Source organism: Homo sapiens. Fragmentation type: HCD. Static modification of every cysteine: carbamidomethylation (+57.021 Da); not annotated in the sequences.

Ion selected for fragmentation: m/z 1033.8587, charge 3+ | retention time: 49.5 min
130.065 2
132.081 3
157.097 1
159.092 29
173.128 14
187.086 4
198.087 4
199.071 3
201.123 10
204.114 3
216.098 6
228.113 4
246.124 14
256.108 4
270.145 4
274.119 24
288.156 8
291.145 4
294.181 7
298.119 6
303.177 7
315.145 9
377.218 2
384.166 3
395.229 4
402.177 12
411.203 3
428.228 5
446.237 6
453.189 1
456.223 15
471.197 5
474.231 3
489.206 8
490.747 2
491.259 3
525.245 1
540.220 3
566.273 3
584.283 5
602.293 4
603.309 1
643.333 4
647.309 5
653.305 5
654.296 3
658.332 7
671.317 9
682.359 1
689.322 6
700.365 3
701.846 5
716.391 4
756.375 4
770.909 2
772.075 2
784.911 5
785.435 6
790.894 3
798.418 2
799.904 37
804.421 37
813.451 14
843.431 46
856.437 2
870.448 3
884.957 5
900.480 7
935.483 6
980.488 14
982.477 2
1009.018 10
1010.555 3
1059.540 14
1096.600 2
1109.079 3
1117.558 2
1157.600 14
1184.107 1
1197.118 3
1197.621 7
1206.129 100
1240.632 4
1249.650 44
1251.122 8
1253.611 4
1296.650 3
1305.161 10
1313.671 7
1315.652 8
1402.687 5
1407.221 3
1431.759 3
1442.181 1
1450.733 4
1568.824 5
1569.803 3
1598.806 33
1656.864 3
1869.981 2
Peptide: SISWQSPPVTFTGIPVSPTHHPVGTGEQR
How sure: firm, 99%
Mods: none
Elemental formula: C139H211N39O42
Theoretical neutral mass: 3098.5574 Da
Precursor error: -1.0 ppm
Share of listed intensity explained: 75%
Protein match: Zinc finger protein 704 (ZNF704, Q6ZNC4)
Protein's organism: Homo sapiens
Neutral mass: 3098.554 Da
Residues the ladder does not order: S1-I2, P18-T19, P22-V23, G24-E27, Q28-R29
Ions assigned:
157.097 int. VG
159.092 immonium W
173.128 a2
198.087 int. QS-H2O
201.123 b2
216.098 int. QS
246.124 int. SW-CO
256.108 int. SW-H2O
270.145 b3-H2O
274.119 int. SW
288.156 b3
294.181 int. PPV
303.177 y2
315.145 int. WQ
384.166 int. SWQ-H2O
395.229 int. PPVT
402.177 int. SWQ
446.237 a4
456.223 b4-H2O
474.231 b4
489.206 int. SWQS
490.747 y9(2+)
584.283 b5-H2O
602.293 b5
647.309 y6
658.332 y12(2+)
671.317 b6-H2O
689.322 b6
701.846 y13(2+)
790.894 y15-H2O(2+)
799.904 y15(2+)
843.431 y8
856.437 y16(2+)
884.957 y17(2+)
935.483 y18(2+)
980.488 y9
1009.018 y19(2+)
1059.540 y20(2+)
1109.079 y21(2+)
1117.558 y10
1157.600 y22(2+)
1197.118 y23-H2O(2+)
1197.621 y23-NH3(2+)
1206.129 y23(2+)
1240.632 y24-H2O(2+)
1249.650 y24(2+)
1305.161 y25-NH3(2+)
1313.671 y25(2+)
1315.652 y12
1402.687 y13
1598.806 b15
1869.981 y18